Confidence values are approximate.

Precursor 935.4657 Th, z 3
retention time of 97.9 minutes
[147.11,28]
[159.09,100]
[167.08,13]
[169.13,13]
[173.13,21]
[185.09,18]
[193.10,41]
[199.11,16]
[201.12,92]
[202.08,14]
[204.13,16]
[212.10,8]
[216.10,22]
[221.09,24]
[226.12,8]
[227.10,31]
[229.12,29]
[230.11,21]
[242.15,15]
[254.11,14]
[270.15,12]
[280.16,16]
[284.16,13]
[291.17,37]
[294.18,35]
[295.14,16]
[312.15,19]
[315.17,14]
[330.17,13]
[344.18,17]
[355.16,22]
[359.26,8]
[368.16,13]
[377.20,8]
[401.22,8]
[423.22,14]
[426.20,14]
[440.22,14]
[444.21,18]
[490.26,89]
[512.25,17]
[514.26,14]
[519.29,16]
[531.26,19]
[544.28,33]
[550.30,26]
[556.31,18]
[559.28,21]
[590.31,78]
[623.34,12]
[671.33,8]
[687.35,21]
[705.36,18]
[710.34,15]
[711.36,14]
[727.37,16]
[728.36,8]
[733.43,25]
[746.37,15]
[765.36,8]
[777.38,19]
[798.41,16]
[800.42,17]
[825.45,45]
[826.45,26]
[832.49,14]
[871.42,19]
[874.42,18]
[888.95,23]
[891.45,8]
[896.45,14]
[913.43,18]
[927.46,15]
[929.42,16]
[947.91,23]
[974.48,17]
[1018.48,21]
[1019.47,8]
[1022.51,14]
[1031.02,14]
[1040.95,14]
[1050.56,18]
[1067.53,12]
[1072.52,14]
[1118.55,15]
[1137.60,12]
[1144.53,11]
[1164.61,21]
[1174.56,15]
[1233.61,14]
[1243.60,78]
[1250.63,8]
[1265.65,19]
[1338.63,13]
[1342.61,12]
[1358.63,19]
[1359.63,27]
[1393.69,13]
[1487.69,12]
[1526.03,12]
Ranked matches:
1) DLTQNTAISINFKDPQFAEDYVFK	0.99
Modified residues: none
Molecular formula: C128H190N30O41
Precursor error: +1.7 ppm
Explained intensity: 25%
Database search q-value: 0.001
Identified fragments:
147.11: y1
201.12: a2
229.12: b2
270.15: y4-NH3++
294.18: y2
312.15: b3-H2O
315.17: SIN internal
330.17: b3
440.22: b4-H2O
556.31: y4
671.33: y5
871.42: y7
874.42: y14++
974.48: y16++
1018.48: y8
1022.51: y17-NH3++
1031.02: y17++
1067.53: b19++
1243.60: y10
1358.63: y11
1359.63: y11 isotope

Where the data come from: The analysed material came from Rattus norvegicus. The digesting enzyme was trypsin. Acquired on Q Exactive with HCD.